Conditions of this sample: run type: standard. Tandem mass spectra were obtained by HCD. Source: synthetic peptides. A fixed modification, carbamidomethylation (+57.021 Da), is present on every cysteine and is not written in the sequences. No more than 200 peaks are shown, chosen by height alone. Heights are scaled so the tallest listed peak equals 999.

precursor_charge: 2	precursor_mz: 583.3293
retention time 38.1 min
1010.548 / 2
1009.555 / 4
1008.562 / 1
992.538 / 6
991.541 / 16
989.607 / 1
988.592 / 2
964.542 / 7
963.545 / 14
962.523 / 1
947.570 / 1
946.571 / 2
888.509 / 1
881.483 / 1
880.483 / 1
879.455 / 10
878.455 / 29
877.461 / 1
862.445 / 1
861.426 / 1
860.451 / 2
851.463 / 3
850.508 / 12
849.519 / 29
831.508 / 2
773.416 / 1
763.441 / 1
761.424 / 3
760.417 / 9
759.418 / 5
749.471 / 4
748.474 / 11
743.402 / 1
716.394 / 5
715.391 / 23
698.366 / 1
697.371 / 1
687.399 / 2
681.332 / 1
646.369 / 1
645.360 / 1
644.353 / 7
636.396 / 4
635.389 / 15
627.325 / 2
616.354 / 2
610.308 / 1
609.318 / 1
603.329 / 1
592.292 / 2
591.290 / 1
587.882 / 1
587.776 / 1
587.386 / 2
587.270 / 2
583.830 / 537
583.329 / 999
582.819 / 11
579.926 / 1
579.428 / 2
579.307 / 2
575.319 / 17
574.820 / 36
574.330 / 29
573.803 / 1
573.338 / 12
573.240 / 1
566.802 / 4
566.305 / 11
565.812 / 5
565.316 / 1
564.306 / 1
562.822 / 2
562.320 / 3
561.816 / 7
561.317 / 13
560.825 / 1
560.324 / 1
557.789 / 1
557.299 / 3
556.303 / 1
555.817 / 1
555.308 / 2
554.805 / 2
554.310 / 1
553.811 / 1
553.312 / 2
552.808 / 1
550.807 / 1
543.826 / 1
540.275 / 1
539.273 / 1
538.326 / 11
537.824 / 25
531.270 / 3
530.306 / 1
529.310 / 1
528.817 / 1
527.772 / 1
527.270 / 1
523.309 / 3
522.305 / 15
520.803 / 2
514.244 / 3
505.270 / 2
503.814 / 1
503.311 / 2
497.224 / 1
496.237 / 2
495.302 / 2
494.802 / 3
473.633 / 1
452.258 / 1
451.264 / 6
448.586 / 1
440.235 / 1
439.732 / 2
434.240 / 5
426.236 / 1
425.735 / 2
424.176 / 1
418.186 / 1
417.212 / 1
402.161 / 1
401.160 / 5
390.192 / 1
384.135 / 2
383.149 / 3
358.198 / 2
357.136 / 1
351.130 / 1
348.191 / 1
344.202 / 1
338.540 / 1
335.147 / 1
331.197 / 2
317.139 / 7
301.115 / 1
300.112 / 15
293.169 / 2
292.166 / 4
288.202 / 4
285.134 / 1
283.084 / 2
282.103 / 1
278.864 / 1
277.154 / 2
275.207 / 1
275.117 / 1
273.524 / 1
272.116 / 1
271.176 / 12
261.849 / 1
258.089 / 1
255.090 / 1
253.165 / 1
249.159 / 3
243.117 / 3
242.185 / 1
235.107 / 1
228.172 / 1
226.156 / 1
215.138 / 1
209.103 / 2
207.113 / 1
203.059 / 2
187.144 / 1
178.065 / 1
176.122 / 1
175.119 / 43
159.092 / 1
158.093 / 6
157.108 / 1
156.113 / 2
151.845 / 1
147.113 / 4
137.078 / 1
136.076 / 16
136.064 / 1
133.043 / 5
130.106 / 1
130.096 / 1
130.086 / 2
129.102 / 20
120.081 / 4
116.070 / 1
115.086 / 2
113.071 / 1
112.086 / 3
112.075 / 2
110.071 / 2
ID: CRTLLAYLR
Assignment confidence: almost certain, 99%
Mods: only the fixed ones | Chemical formula: C51H88N16O13S | Theoretical neutral mass: 1164.6437 Da | Mass error: +0.3 ppm | Backbone bonds with an ion: 8 of 8 | Neutral mass: 1164.644 Da | Order taken from the database: none
Annotated peaks: 175.119: y1, 288.202: y2, 451.264: y3, 522.305: y4, 635.389: y5, 748.474: y6, 849.519: y7, 503.311: y8^2+, 317.139: b2, 418.186: b3, 531.270: b4, 644.353: b5, 715.391: b6, 358.198: b6^2+, 878.455: b7, 439.732: b7^2+, 991.541: b8, 157.108: y1-18, 158.093: y1-17, 271.176: y2-17, 434.240: y3-17, 505.270: y4-17, 831.508: y7-18, 988.592: y8-17, 494.802: y8-17^2+, 300.112: b2-17, 401.160: b3-17, 514.244: b4-17, 627.325: b5-17, 697.371: b6-18, 698.366: b6-17, 860.451: b7-18, 861.426: b7-17, 133.043: a1, 390.192: a3, 687.399: a6, 963.545: a8, 574.330: precursor-18^2+, 574.820: precursor-17^2+, 583.329: precursor^2+, 187.144: internal TL-28, 207.113: internal AY-28, 215.138: internal TL, 235.107: internal AY, 249.159: internal YL-28, 277.154: internal YL, 348.191: internal LAY, 112.086: imm. R-17, 136.076: imm. Y, 137.078: imm. Y 13C, 176.122: y1 13C, 301.115: b2-17 13C, 402.161: b3-17 13C, 440.235: b7^2+ 13C, 495.302: y8-17^2+ 13C, 503.814: y8^2+ 13C, 523.309: y4 13C, 575.319: precursor-17^2+ 13C, 583.830: precursor^2+ 13C, 636.396: y5 13C, 645.360: b5 13C, 646.369: b5 13C2, 716.394: b6 13C, 749.471: y6 13C, 879.455: b7 13C, 964.542: a8 13C, 992.538: b8 13C